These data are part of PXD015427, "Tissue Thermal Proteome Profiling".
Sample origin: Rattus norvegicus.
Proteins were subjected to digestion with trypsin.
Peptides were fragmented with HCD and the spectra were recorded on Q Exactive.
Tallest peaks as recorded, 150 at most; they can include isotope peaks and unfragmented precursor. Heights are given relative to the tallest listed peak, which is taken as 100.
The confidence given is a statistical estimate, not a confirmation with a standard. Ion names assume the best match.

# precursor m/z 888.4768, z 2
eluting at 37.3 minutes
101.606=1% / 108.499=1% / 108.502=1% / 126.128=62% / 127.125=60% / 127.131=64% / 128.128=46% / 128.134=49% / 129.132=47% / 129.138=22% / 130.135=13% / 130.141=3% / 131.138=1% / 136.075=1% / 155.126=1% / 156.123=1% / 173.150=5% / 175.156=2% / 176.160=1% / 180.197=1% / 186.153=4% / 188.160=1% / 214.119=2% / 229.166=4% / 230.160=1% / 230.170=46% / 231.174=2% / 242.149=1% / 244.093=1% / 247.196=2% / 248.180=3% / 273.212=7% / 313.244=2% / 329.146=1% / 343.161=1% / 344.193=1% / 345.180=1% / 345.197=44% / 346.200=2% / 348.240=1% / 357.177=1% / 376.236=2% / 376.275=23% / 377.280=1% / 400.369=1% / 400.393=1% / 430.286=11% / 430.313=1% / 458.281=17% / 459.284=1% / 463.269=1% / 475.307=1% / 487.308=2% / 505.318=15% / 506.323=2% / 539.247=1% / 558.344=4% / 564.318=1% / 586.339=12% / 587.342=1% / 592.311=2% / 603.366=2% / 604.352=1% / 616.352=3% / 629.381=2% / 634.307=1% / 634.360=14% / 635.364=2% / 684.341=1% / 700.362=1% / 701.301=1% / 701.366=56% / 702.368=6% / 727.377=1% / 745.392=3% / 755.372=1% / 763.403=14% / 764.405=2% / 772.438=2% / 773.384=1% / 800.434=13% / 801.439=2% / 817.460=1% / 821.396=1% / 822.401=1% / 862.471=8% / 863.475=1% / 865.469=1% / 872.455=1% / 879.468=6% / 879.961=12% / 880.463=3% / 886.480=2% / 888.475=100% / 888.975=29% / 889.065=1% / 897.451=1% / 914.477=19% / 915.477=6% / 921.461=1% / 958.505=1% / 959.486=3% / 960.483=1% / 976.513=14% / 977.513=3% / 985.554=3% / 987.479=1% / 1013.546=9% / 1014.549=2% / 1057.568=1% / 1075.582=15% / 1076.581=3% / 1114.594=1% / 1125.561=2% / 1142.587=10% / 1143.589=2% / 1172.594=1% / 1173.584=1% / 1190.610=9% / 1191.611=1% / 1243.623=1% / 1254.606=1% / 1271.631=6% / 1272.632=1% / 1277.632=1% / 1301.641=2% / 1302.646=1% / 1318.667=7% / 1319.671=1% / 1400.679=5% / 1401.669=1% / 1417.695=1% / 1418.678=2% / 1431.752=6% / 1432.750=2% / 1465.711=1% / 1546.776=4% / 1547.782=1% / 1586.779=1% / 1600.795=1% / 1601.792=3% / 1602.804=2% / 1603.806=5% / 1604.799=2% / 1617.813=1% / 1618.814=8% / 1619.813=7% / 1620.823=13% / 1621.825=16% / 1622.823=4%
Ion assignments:
| m/z | ion |
|---|---|
| 376.275 | y1 +K[TMT6plex] |
| 505.318 | y2 +E |
| 634.360 | y3 +E |
| 763.403 | y4 +E |
| 862.471 | y5 +V |
| 976.513 | y6 +N |
| 1075.582 | y7 +V |
| 1190.610 | y8 +D |
| 1318.667 | y9 +Q |
| 1431.752 | y10 +I |
| 345.197 | b1 +[TMT6plex]-D |
| 458.281 | b2 +I |
| 586.339 | b3 +Q |
| 701.366 | b4 +D |
| 800.434 | b5 +V |
| 914.477 | b6 +N |
| 1013.546 | b7 +V |
| 1142.587 | b8 +E |
| 1271.631 | b9 +E |
| 1400.679 | b10 +E |
| 487.308 | y2-H2O |
| 616.352 | y3-H2O |
| 745.392 | y4-H2O |
| 958.505 | y6-H2O |
| 959.486 | y6-NH3 |
| 1057.568 | y7-H2O |
| 1172.594 | y8-H2O |
| 1173.584 | y8-NH3 |
| 1301.641 | y9-NH3 |
| 684.341 | b4-NH3 |
| 897.451 | b6-NH3 |
| 1125.561 | b8-NH3 |
| 1254.606 | b9-NH3 |
| 430.286 | a2 |
| 558.344 | a3 |
| 772.438 | a5 |
| 886.480 | a6 |
| 985.554 | a7 |
| 1114.594 | a8 |
| 879.468 | parent-H2O^2 |
| 879.961 | parent-NH3^2 |
| 888.475 | parent^2 |
| 214.119 | internal-VN |
| 242.149 | internal-IQ |
| 244.093 | internal-QD |
| 329.146 | internal-DVN |
| 343.161 | internal-QDV |
| 357.177 | internal-IQD |
| 230.170 | whole tag |
| 126.128 | reporter ion |
| 127.125 | reporter ion |
| 127.131 | reporter ion |
| 128.128 | reporter ion |
| 128.134 | reporter ion |
| 129.132 | reporter ion |
| 129.138 | reporter ion |
| 130.135 | reporter ion |
| 130.141 | reporter ion |
| 131.138 | reporter ion |
| 231.174 | whole tag M+1 |
| 346.200 | b1 M+1 |
| 377.280 | y1 M+1 |
| 459.284 | b2 M+1 |
| 506.323 | y2 M+1 |
| 587.342 | b3 M+1 |
| 635.364 | y3 M+1 |
| 702.368 | b4 M+1 |
| 764.405 | y4 M+1 |
| 801.439 | b5 M+1 |
| 863.475 | y5 M+1 |
| 880.463 | parent-NH3^2 M+1 |
| 888.975 | parent^2 M+1 |
| 915.477 | b6 M+1 |
| 960.483 | y6-NH3 M+1 |
| 977.513 | y6 M+1 |
| 1014.549 | b7 M+1 |
| 1076.581 | y7 M+1 |
| 1143.589 | b8 M+1 |
| 1191.611 | y8 M+1 |
| 1272.632 | b9 M+1 |
| 1302.646 | y9-NH3 M+1 |
| 1319.671 | y9 M+1 |
| 1432.750 | y10 M+1 |
Best hit: [TMT6plex]-DIQDVNVEEEK[TMT6plex] (99%)
Molecular formula: C70[13C]8H128N16[15N]2O28
Calculated monoisotopic mass: 1774.9355 Da
Cleavages seen: 10 of 10
Source protein: Cytochrome b-245 chaperone 1 (Cybc1, Q6AYA6)
Observed mass: 1774.939 Da
Residues the ladder does not order: none